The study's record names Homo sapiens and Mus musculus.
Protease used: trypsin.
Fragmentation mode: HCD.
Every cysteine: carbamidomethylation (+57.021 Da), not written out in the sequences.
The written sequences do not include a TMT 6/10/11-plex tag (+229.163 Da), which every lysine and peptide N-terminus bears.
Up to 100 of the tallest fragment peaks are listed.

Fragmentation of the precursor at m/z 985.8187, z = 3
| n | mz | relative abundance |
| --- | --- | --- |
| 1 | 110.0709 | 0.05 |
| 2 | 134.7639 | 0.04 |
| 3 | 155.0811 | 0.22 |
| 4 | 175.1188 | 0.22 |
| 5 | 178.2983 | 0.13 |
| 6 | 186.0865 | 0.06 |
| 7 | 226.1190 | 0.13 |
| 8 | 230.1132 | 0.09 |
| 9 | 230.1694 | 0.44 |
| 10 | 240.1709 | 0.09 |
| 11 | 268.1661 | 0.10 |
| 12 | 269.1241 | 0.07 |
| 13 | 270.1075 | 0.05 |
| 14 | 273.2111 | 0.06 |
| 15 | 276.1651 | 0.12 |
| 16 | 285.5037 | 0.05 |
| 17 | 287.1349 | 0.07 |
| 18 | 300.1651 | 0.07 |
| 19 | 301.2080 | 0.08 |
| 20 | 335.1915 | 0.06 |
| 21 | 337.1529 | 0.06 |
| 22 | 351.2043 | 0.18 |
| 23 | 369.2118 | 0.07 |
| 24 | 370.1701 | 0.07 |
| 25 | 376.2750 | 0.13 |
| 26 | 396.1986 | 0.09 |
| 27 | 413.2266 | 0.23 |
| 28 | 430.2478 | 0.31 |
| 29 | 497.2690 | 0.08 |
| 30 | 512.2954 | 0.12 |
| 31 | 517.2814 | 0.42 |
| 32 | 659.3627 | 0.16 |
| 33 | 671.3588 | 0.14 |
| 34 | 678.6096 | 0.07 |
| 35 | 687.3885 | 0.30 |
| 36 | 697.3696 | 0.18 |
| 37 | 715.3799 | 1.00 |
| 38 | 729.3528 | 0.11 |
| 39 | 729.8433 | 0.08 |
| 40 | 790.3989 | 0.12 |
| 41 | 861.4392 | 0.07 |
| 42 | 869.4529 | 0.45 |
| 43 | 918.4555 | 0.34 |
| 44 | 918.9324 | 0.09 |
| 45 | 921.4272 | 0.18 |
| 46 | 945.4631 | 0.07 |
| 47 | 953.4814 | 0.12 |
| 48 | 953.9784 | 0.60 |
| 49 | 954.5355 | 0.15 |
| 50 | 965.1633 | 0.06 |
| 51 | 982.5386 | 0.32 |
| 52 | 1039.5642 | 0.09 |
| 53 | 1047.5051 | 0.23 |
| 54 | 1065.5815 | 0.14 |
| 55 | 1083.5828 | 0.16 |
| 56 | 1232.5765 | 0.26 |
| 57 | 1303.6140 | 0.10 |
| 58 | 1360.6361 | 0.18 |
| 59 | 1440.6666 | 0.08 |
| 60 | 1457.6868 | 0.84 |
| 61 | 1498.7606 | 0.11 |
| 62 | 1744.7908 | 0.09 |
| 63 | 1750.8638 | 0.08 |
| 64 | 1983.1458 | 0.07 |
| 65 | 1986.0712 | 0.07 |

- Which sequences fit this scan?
  AESPTPGLTQGTEPGAGQEGAMFVHTR (prob. 0.99)

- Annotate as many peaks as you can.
  175.1188: y1+, 276.1651: y2+, 413.2266: y3+, 512.2954: y4+, 659.3627: y5+, 790.3989: y6+, 861.4392: y7+, 918.4555: y8+, 1047.5051: y9+, 1232.5765: y11+, 1303.6140: y12+, 1360.6361: y13+, 1457.6868: y14+, 729.3528: y14++, 1744.7908: y17+, 301.2080: b1+, 430.2478: b2+, 517.2814: b3+, 715.3799: b5+, 869.4529: b7+, 982.5386: b8+, 1083.5828: b9+, 1498.7606: b13+, 396.1986: y3-NH3+, 1440.6666: y14-NH3+, 697.3696: b5-H2O+, 1065.5815: b9-H2O+, 273.2111: a1+, 687.3885: a5+, 155.0811: int PG, 186.0865: int QG, 226.1190: int PGA, 230.1132: int TQ, 268.1661: int PGL, 269.1241: int TQG-H2O, 287.1349: int TQG, 369.2118: int TPGL, 497.2690: int PGLTQ, 110.0709: immonium H, 230.1694: cleaved tag

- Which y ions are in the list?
  y1, y2, y3, y4, y5, y6, y7, y8, y9, y11, y12, y13, y14 and y17.

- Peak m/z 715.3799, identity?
  m/z 715.3799 represents b5+, namely the first 5 residues (AESPT), charge 1+.

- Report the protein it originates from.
  Vacuolar fusion protein MON1 homolog A (Mon1a, Q6PDG8, Mus musculus), residues 29 to 55.

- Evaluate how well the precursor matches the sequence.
  Using the theoretical m/z of 985.8205, one obtains an error of -1.8 ppm.